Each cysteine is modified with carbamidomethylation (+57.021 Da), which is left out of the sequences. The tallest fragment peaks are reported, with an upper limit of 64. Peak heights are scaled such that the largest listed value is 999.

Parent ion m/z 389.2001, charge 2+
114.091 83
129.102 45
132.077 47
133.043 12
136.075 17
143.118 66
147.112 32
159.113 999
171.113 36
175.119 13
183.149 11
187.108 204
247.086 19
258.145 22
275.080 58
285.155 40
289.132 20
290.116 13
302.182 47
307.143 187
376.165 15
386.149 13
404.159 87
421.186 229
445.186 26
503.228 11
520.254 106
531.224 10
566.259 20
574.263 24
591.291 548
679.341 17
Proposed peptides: {"SVAVNCK": "99%"}
Error: +0.7 ppm | Share of listed intensity explained: 91% | From protein: Titin (TTN, Q8WZ42) | Protein positions: 26799-26805 | Neutral mass: 776.386 Da | Order taken from the database: S1-V2
Peak identities: 147.112 (y1), 307.143 (y2), 421.186 (y3), 520.254 (y4), 591.291 (y5), 187.108 (b2), 258.145 (b3), 129.102 (y1-H2O), 289.132 (y2-H2O), 290.116 (y2-NH3), 404.159 (y3-NH3), 503.228 (y4-NH3), 574.263 (y5-NH3), 159.113 (a2), 143.118 (VA-CO internal), 171.113 (VA internal), 247.086 (NC-CO internal), 275.080 (NC internal), 285.155 (AVN internal), 445.186 (AVNC internal), 133.043 (imm. C(cam))

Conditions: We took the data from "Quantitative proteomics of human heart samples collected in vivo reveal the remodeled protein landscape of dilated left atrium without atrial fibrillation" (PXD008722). Sample source (organism): Homo sapiens. The sample: material: right atrium biopsy; clinical group: mitral valve regurgitation; fraction: 10. The protein sample was treated with trypsin for digestion. Fragmentation: HCD; instrument: Q Exactive.